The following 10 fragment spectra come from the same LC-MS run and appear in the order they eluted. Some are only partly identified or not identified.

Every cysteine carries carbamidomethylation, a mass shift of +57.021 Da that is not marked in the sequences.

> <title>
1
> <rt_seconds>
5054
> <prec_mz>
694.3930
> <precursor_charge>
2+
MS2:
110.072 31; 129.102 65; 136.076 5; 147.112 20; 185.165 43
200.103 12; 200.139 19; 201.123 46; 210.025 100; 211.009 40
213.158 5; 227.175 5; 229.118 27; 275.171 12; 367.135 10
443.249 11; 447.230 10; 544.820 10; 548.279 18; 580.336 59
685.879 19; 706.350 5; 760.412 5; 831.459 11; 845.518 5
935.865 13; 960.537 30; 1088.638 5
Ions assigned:
147.112	y1
275.171	y3
845.518	y8
960.537	y9
1088.638	y10
544.820	y10^2
580.336	y11^2
229.118	b2
129.102	y1-H2O
200.139	y2-H2O
201.123	a2
685.879	parent-NH3^2
443.249	int. LESL
Leading candidate: DIAKDKLESLGAK
Est. probability: 0.99
Molecular formula: C60H106N16O21 | Intensity explained: 51% | Protein: DNA ligase (ligA, Q88F25)

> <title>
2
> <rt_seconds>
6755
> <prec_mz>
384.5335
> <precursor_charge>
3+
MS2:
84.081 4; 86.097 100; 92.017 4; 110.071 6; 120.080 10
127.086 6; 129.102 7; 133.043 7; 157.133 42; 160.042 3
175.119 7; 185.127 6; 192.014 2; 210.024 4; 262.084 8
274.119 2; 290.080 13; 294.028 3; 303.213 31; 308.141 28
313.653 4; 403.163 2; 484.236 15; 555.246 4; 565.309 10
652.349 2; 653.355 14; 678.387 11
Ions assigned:
175.119	y1
303.213	y2
565.309	y4
678.387	y5
484.236	y7^2
185.127	b2
157.133	a2
262.084	int. CE-CO
274.119	int. LC
290.080	int. CE
403.163	int. LCE
84.081	imm(K-NH3)
86.097	imm(L/I)
120.080	imm(F)
133.043	imm(C(cam))
Leading candidate: ALCELFDKR
Est. probability: 0.99
Molecular formula: C50H82N14O15S | Intensity explained: 76% | Protein: Uncharacterized protein (PP_0521, Q88QH2)

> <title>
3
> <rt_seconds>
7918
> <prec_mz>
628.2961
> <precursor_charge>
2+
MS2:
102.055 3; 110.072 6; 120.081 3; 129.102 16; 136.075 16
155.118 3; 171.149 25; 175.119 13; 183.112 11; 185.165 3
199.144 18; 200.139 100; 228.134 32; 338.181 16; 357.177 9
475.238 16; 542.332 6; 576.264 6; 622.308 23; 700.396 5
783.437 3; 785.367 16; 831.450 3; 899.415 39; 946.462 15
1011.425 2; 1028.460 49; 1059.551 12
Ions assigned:
175.119	y1
338.181	y2
475.238	y3
622.308	y4
785.367	y5
899.415	y6
1028.460	y7
228.134	b2
357.177	b3
1011.425	y7-NH3
200.139	a2
102.055	imm(E)
110.072	imm(H)
120.081	imm(F)
136.075	imm(Y)
Leading candidate: NLENYFHYR
Est. probability: 0.99
Molecular formula: C58H78N16O16 | Intensity explained: 73% | Protein: Oligoribonuclease (orn, Q88DC5)

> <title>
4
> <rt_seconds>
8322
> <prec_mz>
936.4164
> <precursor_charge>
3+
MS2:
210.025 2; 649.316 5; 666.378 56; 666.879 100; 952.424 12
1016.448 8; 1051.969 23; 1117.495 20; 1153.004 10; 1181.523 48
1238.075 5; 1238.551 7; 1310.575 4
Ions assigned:
649.316	y7
952.424	y18^2
1016.448	y19^2
1051.969	y20^2
1117.495	y21^2
1153.004	y22^2
1181.523	y23^2
1238.075	y24^2
Leading candidate: GMGSLGAMAQAQGSSDRYFQDSSAGAEK
Est. probability: 0.90
Molecular formula: C114H179N35O44S2 | Intensity explained: 43% | Protein: Inosine-5'-monophosphate dehydrogenase (guaB, Q88P22)

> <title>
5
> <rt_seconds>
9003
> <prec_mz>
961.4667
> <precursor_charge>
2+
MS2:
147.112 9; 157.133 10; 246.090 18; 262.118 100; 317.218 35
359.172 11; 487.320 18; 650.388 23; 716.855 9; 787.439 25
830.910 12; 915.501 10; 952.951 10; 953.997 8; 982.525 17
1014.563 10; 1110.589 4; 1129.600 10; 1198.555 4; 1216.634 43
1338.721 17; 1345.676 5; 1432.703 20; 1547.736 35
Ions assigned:
147.112	y1
317.218	y3
487.320	y5
650.388	y6
787.439	y7
915.501	y8
1014.563	y9
1129.600	y10
1216.634	y11
1345.676	y12
1432.703	y13
716.855	y13^2
1547.736	y14
830.910	y15^2
262.118	b2
952.951	parent-NH3^2
Leading candidate: FNLDSESDVQHYGIGLK
Est. probability: 0.50
Also possible: FNLDSESDVQHYGIGIK - 0.50
The I/L forms fit the peaks equally well.

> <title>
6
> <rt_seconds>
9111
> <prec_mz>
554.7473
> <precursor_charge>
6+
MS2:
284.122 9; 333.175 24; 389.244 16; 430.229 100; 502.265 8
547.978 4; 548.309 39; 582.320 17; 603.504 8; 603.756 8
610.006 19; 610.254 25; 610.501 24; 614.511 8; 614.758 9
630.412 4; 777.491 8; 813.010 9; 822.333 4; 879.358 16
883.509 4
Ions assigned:
333.175	y3
430.229	y4
822.333	b14^2
879.358	b15^2
284.122	int. PGE
Leading candidate: GAHAREDFEDRDDENWLCHTLYYPGEK
Est. probability: 0.60
Also possible: other - 0.40

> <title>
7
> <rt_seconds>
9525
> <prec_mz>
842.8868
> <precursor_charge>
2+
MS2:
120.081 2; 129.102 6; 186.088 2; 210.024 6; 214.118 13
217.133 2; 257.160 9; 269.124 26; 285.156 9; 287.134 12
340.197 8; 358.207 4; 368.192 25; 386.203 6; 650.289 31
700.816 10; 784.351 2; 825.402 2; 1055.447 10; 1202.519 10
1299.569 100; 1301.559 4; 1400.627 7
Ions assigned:
825.402	y7
1055.447	y9
1202.519	y10
1299.569	y11
650.289	y11^2
1400.627	y12
700.816	y12^2
214.118	b3
285.156	b4
386.203	b5
784.351	y15-H2O^2
368.192	b5-H2O
129.102	a2
257.160	a4
358.207	a5
186.088	int. GGA
287.134	int. GGAT
120.081	imm(F)
Leading candidate: VGGATPFDDDEFSSLK
Est. probability: 0.90
Molecular formula: C74H109N17O28 | Intensity explained: 85% | Protein: Aldehyde oxidase and xanthine dehydrogenase (PP_4234, A0A140FWL5)

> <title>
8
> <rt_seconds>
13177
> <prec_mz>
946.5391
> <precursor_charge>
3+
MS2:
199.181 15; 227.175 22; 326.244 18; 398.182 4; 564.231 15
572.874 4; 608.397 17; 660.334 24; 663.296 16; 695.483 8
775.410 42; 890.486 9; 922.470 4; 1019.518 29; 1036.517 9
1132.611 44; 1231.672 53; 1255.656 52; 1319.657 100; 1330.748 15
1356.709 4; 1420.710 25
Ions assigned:
775.410	y7
922.470	y8
1036.517	y9
1319.657	y11
660.334	y11^2
1420.710	y12
227.175	b2
326.244	b3
695.483	b6
1019.518	y9-NH3
1255.656	y11-CH4SO
1356.709	y12-CH4SO
572.874	b11-H2O^2
608.397	b12-H2O^2
199.181	a2
398.182	int. PWN
Leading candidate: LIVIKQPIGVTAAITPWNFPAAM(ox)ITR
Est. probability: 0.90
Molecular formula: C133H217N33O33S | Intensity explained: 71% | Protein: Glutarate-semialdehyde dehydrogenase (davD, Q88RC0)
Probable second peptide in the scan: VSDDFVVLEVSDTVELK [z=2] - b5 564.231, b6 663.296, y8 890.486, y10 1132.611, y11 1231.672, y12 1330.748

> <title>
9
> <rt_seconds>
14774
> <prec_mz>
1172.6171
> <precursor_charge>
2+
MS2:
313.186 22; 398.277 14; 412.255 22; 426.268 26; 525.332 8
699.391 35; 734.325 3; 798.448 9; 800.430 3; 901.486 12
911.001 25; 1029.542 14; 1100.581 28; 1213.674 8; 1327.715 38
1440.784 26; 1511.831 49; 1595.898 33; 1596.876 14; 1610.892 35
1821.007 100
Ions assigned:
699.391	y5
800.430	y6
901.486	y7
1029.542	y8
1100.581	y9
1213.674	y10
1327.715	y11
1440.784	y12
1511.831	y13
1610.892	y14
734.325	b7
313.186	int. LAQ
412.255	int. ALNL
Leading candidate: ALGDDYVVALNLAQTTPQWLR
Est. probability: 0.99
Molecular formula: C106H166N28O32 | Intensity explained: 56% | Protein: Protein translocase subunit SecD (secD, Q88PL5)

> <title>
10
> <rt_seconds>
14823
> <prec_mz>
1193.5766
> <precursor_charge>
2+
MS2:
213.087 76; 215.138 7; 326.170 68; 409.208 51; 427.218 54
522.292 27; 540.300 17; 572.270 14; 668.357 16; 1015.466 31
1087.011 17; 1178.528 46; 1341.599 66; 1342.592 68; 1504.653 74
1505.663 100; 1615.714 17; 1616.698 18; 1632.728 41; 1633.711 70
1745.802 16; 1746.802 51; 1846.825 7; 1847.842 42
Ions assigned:
572.270	y4
1015.466	y8
1178.528	y9
1341.599	y10
1504.653	y11
1632.728	y12
1745.802	y13
1846.825	y14
215.138	b2
427.218	b4
540.300	b5
409.208	b4-H2O
522.292	b5-H2O
213.087	int. PD
326.170	int. PDL
668.357	int. PDLTLQ
1342.592	y10 iso1
1505.663	y11 iso1
Leading candidate: LTPDLTLQYYYSNLEDFYK
Est. probability: 0.99
Molecular formula: C113H160N22O35 | Intensity explained: 78% | Protein: Outer-membrane porin E (oprE, Q88R99)

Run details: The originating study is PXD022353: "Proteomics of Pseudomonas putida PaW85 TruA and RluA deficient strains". Sample: Pseudomonas putida KT2440. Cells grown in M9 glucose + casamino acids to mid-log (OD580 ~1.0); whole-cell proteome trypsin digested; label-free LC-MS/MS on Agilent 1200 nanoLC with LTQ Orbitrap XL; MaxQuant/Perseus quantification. Recorded for this sample: strain: PaW85 (KT2440 isogenic); material: whole cells; genotype: rluA deletion; medium: M9 glucose + casamino acids; time: mid-log phase. Protein cleavage by trypsin. The instrument used was LTQ Orbitrap XL.